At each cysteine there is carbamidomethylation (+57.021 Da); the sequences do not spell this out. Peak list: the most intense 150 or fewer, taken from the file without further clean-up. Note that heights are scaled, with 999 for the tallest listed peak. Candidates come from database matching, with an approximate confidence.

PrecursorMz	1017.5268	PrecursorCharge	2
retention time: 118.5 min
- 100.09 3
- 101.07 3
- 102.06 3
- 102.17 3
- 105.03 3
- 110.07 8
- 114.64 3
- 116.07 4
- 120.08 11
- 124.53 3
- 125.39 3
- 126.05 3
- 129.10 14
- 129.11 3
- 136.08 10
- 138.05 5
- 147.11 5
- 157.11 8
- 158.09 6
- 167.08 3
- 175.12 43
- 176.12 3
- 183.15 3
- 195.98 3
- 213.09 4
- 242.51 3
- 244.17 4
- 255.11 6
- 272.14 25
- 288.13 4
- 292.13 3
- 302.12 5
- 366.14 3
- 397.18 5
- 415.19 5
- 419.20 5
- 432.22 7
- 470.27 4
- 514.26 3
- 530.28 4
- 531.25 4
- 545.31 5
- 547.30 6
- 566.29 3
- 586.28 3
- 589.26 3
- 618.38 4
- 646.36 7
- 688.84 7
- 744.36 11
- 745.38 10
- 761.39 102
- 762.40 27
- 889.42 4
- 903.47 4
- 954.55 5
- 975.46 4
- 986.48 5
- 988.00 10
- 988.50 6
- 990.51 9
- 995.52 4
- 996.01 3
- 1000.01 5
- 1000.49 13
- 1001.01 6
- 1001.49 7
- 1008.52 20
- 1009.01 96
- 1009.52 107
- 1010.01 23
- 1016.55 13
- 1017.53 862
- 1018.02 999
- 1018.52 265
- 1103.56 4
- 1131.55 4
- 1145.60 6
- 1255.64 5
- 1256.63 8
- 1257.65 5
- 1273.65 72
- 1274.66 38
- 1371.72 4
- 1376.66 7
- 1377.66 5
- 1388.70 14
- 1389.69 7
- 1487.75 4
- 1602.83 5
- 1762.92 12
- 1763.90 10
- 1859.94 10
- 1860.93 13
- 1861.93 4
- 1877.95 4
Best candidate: RDFKVDQEIMNIIQER, probability 99%
Mods: none | Elemental formula: C87H144N26O28S | Calculated mass: 2033.0364 Da | Error: +1.3 ppm | From protein: NADH dehydrogenase [ubiquinone] 1 beta subcomplex subunit 10 (Ndufb10, Q9DCS9) | Location: 94-109
Peak identities: {"101.07": "imm Q", "102.06": "imm E", "120.08": "imm F", "129.11": "a1", "157.11": "y1-H2O", "158.09": "y1-NH3", "175.12": "y1", "176.12": "y1 13C", "255.11": "b2-NH3", "272.14": "b2", "415.19": "y3-NH3", "419.20": "b3", "432.22": "y3", "530.28": "b4-NH3", "545.31": "y4", "547.30": "b4", "566.29": "b9(2+)", "646.36": "b5", "688.84": "b11(2+)", "744.36": "b6-NH3", "745.38": "b12(2+)", "761.39": "b6", "762.40": "b6 13C", "903.47": "y7", "1000.49": "b8-H2O", "1001.49": "b8-H2O 13C", "1008.52": "parent-H2O(2+)", "1009.01": "parent-NH3(2+)", "1009.52": "parent-NH3(2+) 13C", "1017.53": "parent(2+)", "1018.02": "parent(2+) 13C", "1018.52": "parent(2+) 13C2", "1145.60": "y9", "1255.64": "y10-H2O", "1256.63": "y10-NH3", "1273.65": "y10", "1274.66": "y10 13C", "1376.66": "b11", "1377.66": "b11 13C", "1388.70": "y11", "1389.69": "y11 13C", "1487.75": "y12", "1602.83": "b13", "1762.92": "y14", "1859.94": "b15", "1860.93": "y15-NH3", "1861.93": "y15-NH3 13C", "1877.95": "y15"}

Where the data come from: Source organism: Mus musculus. Experimental condition: genotype: wild type; material: heart; extract: integral membrane fraction (carbonate-extracted); time: adult. Proteins were subjected to digestion with trypsin.